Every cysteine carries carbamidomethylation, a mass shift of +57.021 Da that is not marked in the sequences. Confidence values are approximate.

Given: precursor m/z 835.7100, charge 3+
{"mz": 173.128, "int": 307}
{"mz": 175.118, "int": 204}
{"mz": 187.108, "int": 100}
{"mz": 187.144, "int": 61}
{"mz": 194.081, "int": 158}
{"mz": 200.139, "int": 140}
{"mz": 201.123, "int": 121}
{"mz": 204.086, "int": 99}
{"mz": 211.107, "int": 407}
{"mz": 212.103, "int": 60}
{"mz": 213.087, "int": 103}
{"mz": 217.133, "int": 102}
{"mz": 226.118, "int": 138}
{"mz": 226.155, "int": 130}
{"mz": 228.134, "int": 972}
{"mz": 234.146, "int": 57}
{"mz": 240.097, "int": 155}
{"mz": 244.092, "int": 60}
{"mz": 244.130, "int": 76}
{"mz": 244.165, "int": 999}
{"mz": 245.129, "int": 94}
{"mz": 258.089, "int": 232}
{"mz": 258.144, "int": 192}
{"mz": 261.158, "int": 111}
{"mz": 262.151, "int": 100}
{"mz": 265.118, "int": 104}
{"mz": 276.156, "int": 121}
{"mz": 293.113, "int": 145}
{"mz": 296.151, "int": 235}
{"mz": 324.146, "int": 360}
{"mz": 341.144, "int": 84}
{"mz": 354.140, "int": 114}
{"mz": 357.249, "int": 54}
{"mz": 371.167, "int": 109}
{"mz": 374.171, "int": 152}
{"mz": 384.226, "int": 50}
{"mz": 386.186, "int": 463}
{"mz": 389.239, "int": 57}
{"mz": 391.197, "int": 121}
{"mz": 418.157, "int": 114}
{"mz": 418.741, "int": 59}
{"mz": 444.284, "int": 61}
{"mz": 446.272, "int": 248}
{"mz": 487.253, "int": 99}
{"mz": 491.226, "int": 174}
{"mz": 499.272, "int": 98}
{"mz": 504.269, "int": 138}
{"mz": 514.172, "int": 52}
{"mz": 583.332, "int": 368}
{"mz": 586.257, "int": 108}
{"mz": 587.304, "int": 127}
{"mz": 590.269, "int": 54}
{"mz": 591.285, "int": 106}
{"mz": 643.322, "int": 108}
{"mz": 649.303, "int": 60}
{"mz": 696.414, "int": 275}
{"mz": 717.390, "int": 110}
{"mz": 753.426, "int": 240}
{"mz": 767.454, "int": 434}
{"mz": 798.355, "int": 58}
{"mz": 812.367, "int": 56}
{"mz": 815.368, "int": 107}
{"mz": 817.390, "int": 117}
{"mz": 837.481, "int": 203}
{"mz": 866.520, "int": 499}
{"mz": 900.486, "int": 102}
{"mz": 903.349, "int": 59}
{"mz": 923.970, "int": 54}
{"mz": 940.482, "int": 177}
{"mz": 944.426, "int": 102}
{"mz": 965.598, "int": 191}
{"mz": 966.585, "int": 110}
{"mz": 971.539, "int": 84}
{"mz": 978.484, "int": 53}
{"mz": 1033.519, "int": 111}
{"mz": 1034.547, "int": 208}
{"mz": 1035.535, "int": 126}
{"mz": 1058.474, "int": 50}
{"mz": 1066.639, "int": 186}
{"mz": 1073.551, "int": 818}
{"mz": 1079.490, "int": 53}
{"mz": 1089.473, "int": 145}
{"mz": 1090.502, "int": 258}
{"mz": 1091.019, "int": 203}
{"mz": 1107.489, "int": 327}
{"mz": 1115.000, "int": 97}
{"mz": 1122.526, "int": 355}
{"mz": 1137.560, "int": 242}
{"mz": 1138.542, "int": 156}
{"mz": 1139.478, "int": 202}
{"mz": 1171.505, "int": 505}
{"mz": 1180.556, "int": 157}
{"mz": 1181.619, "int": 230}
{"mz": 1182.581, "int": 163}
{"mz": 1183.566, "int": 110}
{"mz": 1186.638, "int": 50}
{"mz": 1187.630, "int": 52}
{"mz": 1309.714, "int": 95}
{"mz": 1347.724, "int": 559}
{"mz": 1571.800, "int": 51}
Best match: VQYEGDGSPCKIPFEIT[Phospho]DLEK - 98%
Modified residues: phosphorylation on T17 | Monoisotopic mass: 2504.1182 Da | Backbone bonds with an ion: 7 of 20 | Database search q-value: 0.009 | Neutral mass: 2504.108 Da | Order not shown by the fragments: V1-Q2, E4-I12, P13-E15, I16-T17, E20-K21
Peak identities:
200.139  a2
211.107  b2-NH3
228.134  b2
258.144  y2-H2O
276.156  y2
374.171  b3-NH3
386.186  PCK internal
389.239  y3
391.197  b3
487.253  IPFE internal
499.272  PCKI internal
504.269  y4
586.257  y9^2
587.304  y5-H3PO4
798.355  y6
1073.551  y9-H3PO4
1090.502  y19-H3PO4^2
1171.505  y9
1186.638  y10-H3PO4
1571.800  y13-H3PO4

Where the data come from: Species in the dataset: Aedes aegypti and Dengue virus. Peptides were produced with trypsin as the protease.